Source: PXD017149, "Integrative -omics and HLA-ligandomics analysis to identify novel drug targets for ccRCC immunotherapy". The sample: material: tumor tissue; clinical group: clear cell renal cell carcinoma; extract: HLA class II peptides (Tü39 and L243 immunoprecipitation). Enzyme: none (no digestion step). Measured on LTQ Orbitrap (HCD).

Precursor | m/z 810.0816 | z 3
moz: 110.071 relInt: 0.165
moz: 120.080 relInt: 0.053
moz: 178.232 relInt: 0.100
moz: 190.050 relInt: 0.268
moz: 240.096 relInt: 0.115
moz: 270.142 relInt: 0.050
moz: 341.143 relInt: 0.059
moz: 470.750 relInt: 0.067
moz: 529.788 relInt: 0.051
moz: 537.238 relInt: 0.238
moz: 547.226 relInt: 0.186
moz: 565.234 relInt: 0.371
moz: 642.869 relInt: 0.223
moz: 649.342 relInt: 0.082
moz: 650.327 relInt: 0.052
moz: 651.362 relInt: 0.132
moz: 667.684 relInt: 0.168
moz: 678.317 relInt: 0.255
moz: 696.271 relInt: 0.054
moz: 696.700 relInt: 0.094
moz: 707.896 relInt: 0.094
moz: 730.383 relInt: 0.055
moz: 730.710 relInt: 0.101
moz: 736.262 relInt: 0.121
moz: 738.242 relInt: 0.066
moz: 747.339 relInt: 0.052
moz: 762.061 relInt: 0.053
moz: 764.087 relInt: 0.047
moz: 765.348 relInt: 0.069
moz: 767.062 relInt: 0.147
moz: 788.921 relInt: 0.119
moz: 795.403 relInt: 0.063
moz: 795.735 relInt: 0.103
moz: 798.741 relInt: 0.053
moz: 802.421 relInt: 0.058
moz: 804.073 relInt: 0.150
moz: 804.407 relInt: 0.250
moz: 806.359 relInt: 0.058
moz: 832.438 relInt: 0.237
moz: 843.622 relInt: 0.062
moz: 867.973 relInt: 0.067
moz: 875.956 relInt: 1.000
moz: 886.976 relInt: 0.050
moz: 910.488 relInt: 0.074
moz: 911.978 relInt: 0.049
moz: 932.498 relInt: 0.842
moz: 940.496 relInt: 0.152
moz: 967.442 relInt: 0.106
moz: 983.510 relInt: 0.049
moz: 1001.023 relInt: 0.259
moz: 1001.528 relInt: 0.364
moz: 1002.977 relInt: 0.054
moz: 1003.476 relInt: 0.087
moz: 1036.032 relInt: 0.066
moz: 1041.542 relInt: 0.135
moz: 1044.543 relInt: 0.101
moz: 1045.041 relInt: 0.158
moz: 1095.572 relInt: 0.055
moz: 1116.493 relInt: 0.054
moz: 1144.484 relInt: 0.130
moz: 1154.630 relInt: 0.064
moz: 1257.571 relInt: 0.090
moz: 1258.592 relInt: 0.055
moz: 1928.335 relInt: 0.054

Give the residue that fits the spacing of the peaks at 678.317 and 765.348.
The interval measures 87.031 and matches serine (S), residue mass 87.032.

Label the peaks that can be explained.
529.79 is y_8^2; 642.87 is y_10^2 +II; 788.92 is y_12^2 +YE; 832.44 is y_13^2 +S; 875.96 is y_14^2 +S; 932.50 is y_15^2 +L; 1001.02 is y_16^2 +H; 1044.54 is y_17^2 +S; 696.70 is y_17^3; 730.38 is y_18^3 +T; 240.10 is b_2 +[-17.0265]-QQ; 341.14 is b_3 +T; 565.23 is b_5 +SH; 678.32 is b_6 +L; 765.35 is b_7 +S; 1144.48 is b_10 +SYE; 1257.57 is b_11 +I; 940.50 is y_7-17; 470.75 is y_7-17^2; 1041.54 is y_8-17; 1154.63 is y_9-17; 1036.03 is y_17-17^2; 547.23 is b_5-18; 747.34 is b_7-18; 537.24 is a_5; 650.33 is a_6; 1116.49 is a_10; 804.07 is parent-18^3; 804.41 is parent-17^3; 110.07 is imm H; 730.71 is y_18^3 13C; 1001.53 is y_16^2 13C; 1045.04 is y_17^2 13C; 1258.59 is b_11 13C

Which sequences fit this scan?
[-17.0265]-QQTSHLSSYEIITPWRLTRE
Chance of being right: 0.99